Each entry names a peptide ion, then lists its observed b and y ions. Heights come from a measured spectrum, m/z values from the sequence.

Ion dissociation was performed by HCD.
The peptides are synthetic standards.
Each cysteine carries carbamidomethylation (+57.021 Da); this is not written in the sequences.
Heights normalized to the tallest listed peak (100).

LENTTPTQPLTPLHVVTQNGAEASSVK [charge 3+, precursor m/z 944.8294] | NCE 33
147.113 7 y1
243.134 40 b2
246.181 3 y2
333.213 9 y3
357.177 19 b3
420.245 10 y4
458.225 9 b4
491.282 12 y5
559.272 9 b5
620.325 14 y6
713.868 11 y14^2
748.384 11 y8
818.936 21 y16^2
862.427 14 y9
869.460 4 y17^2
974.529 86 y19^2
990.485 7 y10
1089.082 6 y21^2
1091.533 31 y11
1137.608 100 y22^2
1188.132 10 y23^2
1190.601 36 y12
1238.656 3 y24^2
1289.670 26 y13
1426.729 18 y14
1636.865 35 y16
1737.913 7 y17
1948.050 9 y19

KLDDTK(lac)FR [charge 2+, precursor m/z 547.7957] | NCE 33
175.119 13 y1
242.186 5 b2
322.187 5 y2
357.213 5 b3
472.240 4 b4
522.303 5 y3
623.351 34 y4
738.378 28 y5
773.404 1 b6
853.405 100 y6
920.472 1 b7
966.489 81 y7

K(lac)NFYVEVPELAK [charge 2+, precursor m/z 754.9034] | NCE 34
147.113 9 y1
218.150 10 y2
315.166 56 b2
331.234 13 y3
460.277 2 y4
462.235 42 b3
557.329 100 y5
625.298 4 b4
656.398 17 y6
724.366 2 b5
785.440 23 y7
853.409 2 b6
884.509 29 y8
952.477 2 b7
1047.572 25 y9
1194.641 20 y10
1308.683 7 y11